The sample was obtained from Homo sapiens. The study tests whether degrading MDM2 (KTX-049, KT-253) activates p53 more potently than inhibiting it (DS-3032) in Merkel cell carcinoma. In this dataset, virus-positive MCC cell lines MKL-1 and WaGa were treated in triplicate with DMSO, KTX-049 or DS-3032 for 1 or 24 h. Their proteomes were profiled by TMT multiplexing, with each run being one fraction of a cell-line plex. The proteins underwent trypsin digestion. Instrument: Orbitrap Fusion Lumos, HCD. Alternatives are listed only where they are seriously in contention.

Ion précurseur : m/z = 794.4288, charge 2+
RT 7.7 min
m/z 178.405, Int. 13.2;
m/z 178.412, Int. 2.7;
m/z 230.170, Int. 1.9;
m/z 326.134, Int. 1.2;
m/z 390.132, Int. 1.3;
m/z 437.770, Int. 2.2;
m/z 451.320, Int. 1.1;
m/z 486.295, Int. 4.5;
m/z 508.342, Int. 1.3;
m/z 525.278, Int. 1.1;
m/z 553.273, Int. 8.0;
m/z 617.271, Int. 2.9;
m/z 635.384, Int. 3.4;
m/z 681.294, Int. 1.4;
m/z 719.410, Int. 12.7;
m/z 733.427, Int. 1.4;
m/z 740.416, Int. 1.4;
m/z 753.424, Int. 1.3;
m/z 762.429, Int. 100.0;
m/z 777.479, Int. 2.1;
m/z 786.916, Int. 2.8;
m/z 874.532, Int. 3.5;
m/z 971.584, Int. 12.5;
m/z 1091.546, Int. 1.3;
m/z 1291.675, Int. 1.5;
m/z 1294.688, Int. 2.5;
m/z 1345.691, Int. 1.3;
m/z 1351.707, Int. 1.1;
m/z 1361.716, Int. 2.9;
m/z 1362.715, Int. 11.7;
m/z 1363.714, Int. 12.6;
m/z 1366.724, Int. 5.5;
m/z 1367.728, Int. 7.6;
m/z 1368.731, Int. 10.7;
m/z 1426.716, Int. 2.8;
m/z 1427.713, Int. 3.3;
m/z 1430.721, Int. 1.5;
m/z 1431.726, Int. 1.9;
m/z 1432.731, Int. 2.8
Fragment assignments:
y(1) 451.320
y(2) 508.342
y(5) 777.479
y(6) 874.532
y(6)++ 437.770
y(7) 971.584
y(7)++ 486.295
y(10)++ 635.384
b(3) 390.132
b(5) 617.271
b(3)-CH4SO 326.134
b(5)-CH4SO 553.273
precursor-CH4SO++ 762.429
Sequences that fit:
- (ac)-M(ox)EAARPPPTAGK(tmtpro) - 0.90
Modified residues: acetylation on the N-terminus, oxidation on M1 and a TMTpro tag on K12
Elemental formula: C62[13C]7H115N17[15N]2O21S
Monoisotopic mass: 1586.8411 Da
Share of listed intensity explained: 56%
Bond coverage: 7 of 11
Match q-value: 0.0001
From protein: Pyridine nucleotide-disulfide oxidoreductase domain-containing protein 1 (PYROXD1, Q8WU10)
Protein's organism: Homo sapiens
Order not shown by the fragments: M1-E2, A4-R5, P8-A10